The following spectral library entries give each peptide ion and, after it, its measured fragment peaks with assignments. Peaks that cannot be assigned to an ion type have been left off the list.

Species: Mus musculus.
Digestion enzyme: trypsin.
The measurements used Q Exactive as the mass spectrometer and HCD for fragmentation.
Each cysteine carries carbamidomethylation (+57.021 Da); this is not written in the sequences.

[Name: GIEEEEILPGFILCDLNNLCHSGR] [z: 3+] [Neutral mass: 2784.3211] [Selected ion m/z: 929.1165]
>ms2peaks
m/z: 1872.879 | I: 19 y16
m/z: 1458.651 | I: 25 y12
m/z: 1345.580 | I: 30 y11
m/z: 1185.545 | I: 12 y10
m/z: 1179.070 | I: 7 y20^2+
m/z: 1070.517 | I: 16 y9
m/z: 1050.535 | I: 13 y18^2+ 13C
m/z: 1050.025 | I: 6 y18^2+
m/z: 993.992 | I: 40 y17^2+ 13C
m/z: 993.496 | I: 26 y17^2+
m/z: 984.958 | I: 5 y17-NH3^2+
m/z: 957.428 | I: 8 y8
m/z: 936.946 | I: 100 y16^2+
m/z: 800.365 | I: 7 b7
m/z: 687.280 | I: 12 b6
m/z: 616.265 | I: 15 y5
m/z: 528.319 | I: 4 internal PGFIL
m/z: 517.179 | I: 6 internal EEEE
m/z: 456.231 | I: 5 y4
m/z: 415.235 | I: 16 internal LPGF
m/z: 388.134 | I: 8 internal EEE
m/z: 372.179 | I: 4 internal IEE
m/z: 370.125 | I: 15 internal EEE-H2O
m/z: 319.174 | I: 7 y3
m/z: 302.150 | I: 19 y3-NH3
m/z: 300.155 | I: 5 b3
m/z: 259.092 | I: 24 internal EE
m/z: 241.082 | I: 15 internal EE-H2O
Probability correct: 99%

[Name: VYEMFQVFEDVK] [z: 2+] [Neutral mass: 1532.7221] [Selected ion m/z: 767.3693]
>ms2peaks
m/z: 1271.587 | I: 27 y10
m/z: 1142.559 | I: 24 y9
m/z: 1011.509 | I: 29 y8
m/z: 864.441 | I: 8 y7
m/z: 736.391 | I: 19 y6
m/z: 637.320 | I: 29 y5
m/z: 392.184 | I: 23 b3
m/z: 293.114 | I: 19 internal YE
m/z: 263.140 | I: 40 b2
m/z: 246.181 | I: 9 y2
m/z: 245.078 | I: 6 internal ED
m/z: 235.145 | I: 88 a2
m/z: 228.135 | I: 6 internal QV
m/z: 147.113 | I: 21 y1
m/z: 136.076 | I: 100 imm Y
m/z: 130.087 | I: 7 y1-NH3
m/z: 129.103 | I: 8 y1-H2O
m/z: 120.081 | I: 34 imm F
Probability correct: 99%

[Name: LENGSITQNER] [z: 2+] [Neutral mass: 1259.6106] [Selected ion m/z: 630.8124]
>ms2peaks
m/z: 1018.489 | I: 100 y9
m/z: 904.442 | I: 34 y8
m/z: 847.429 | I: 20 y7
m/z: 760.395 | I: 52 y6
m/z: 647.313 | I: 96 y5
m/z: 546.259 | I: 14 y4
m/z: 418.206 | I: 13 y3
m/z: 304.164 | I: 10 y2
m/z: 243.135 | I: 56 b2
m/z: 215.140 | I: 85 a2
m/z: 201.125 | I: 8 internal SI
m/z: 175.119 | I: 12 y1
m/z: 112.088 | I: 8 imm R-NH3
m/z: 87.056 | I: 8 imm N
Probability correct: 90%